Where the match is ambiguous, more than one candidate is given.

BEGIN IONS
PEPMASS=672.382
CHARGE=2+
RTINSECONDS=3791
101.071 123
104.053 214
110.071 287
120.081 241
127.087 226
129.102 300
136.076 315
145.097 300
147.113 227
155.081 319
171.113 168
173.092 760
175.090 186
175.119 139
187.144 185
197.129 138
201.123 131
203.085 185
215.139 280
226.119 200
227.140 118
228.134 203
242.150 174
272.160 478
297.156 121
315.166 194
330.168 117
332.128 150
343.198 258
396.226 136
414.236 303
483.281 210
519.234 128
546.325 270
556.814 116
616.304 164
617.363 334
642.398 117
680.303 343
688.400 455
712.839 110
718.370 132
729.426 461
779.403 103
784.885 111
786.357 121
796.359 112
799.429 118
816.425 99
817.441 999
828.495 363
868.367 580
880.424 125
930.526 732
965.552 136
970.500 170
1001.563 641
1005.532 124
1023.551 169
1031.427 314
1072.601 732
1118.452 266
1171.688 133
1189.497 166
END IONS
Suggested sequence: TAVAAIEAAGGSVVK
P(correct): 0.99
Other candidates: -
Modified residues: none | Calculated mass: 1342.7456 Da | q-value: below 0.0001 | From protein: Large ribosomal subunit protein uL15 (rplO, A0A139L2T5) | Taxon: Bacteroides intestinalis
Peak identities:
y1-H2O	129.10
a2	145.10
y1	147.11
b2-H2O	155.08
internal AV	171.11
b2	173.09
internal AVA	242.15
b3	272.16
b4	343.20
b5-H2O	396.23
b5	414.24
y6	546.33
y7	617.36
y8	688.40
y9-H2O	799.43
y9	817.44
y10	930.53
y11	1001.56
y12	1072.60

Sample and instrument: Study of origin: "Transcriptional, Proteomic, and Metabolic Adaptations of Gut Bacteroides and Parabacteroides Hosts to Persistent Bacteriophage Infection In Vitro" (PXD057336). Digestion of the proteins employed trypsin. MS instrument: Orbitrap Exploris 480 | fragmentation: HCD.